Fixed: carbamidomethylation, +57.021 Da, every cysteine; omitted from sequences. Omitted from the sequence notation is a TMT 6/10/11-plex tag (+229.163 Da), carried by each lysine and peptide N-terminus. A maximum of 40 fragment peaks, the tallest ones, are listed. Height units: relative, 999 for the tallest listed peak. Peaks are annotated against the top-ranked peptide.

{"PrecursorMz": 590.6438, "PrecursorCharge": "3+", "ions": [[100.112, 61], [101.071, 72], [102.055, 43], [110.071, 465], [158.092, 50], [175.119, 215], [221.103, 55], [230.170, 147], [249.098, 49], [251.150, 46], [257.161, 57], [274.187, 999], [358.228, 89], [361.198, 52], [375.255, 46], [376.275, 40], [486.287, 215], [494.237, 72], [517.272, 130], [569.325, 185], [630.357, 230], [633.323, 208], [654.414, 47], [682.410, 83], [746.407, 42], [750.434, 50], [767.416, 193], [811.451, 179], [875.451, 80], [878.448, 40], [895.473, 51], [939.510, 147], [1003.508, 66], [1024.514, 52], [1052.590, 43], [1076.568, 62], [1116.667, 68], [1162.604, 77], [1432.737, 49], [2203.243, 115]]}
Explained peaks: imm(Q) 101.071; imm(E) 102.055; imm(H) 110.071; y(1)-NH3 158.092; y(1) 175.119; cleaved tag 230.170; int. HL 251.150; y(2)-NH3 257.161; y(2) 274.187; b(1) 358.228; b(2) 486.287; int. HLQD 494.237; y(4) 517.272; b(3)-CH4SO 569.325; y(5) 630.357; b(3) 633.323; b(4)-CH4SO 682.410; b(4) 746.407; y(6) 767.416; b(5)-CH4SO 811.451; b(5) 875.451; y(7)-NH3 878.448; y(7) 895.473; b(6)-CH4SO 939.510; b(6) 1003.508; y(8) 1024.514; b(7)-CH4SO 1076.568; b(10)-CH4SO 1432.737
Assignment: QQM[Oxidation]LEQHLQDVR, very high
Modified residues: oxidation on M3
Elemental formula: C71[13C]4H125N22[15N]O24S
Calculated monoisotopic mass: 1768.9093 Da
Precursor mass error: +0.1 ppm
Matched intensity: 86%
Cleavages seen: 10 of 11
Source protein: Signal transducer and activator of transcription 3 (STAT3, P40763)
Protein's organism: Homo sapiens
Stretches of unproven order: Q9-D10

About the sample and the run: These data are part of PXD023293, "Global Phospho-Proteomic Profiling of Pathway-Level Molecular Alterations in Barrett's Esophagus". Sample organism: Homo sapiens. Experimental condition: material: esophageal biopsy; multiplexed: Barrett's esophagus, paired adjacent normal and non-Barrett's control biopsies. Digested with trypsin. Instrument for these spectra: Q Exactive HF-X. Where isotope peaks gave a fragment's charge, it was converted to its singly charged m/z.